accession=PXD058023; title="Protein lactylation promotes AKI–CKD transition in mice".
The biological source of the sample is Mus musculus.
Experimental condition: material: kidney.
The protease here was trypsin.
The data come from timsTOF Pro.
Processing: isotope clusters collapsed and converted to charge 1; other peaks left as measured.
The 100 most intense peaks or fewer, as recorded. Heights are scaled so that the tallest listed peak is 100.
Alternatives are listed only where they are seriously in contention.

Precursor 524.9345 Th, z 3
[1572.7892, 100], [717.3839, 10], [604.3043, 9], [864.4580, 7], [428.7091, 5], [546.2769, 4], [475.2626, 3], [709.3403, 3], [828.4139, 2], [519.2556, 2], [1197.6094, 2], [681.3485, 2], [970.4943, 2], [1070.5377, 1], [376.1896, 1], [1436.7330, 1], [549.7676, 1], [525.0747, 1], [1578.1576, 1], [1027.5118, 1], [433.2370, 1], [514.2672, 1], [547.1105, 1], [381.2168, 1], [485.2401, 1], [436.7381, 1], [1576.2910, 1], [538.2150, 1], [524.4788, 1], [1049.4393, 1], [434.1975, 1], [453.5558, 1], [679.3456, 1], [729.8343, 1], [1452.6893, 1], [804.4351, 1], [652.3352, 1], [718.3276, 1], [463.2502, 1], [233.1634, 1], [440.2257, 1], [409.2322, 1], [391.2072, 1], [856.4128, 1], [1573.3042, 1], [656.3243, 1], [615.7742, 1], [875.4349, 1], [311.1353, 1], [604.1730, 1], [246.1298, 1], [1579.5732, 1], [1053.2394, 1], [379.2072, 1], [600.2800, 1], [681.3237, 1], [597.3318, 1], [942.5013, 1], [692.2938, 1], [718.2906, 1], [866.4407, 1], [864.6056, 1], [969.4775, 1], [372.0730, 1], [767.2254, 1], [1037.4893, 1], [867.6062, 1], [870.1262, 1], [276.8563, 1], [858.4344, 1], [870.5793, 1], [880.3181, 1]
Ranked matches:
#1 HGK(hib)HYFIEVNSR (confidence 0.85)
PTMs: hydroxyisobutyrylation on K3; Theoretical neutral mass: 1571.7845 Da; Intensity explained: 87%; Bond coverage: 7 of 11; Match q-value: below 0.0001; Residues whose order the peaks leave open: H1-H4, S11-R12
What each peak is:
376.1896,y3
391.2072,b3-18
428.7091,b6^2
475.2626,y4
514.2672,y8^2
519.2556,p-17^3
546.2769,b4
549.7676,b8^2
604.3043,y5
656.3243,b10^2
681.3485,y10-17^2
709.3403,b5
717.3839,y6
828.4139,a6
856.4128,b6
864.4580,y7
969.4775,b7
1027.5118,y8
1197.6094,b9
1572.7892,p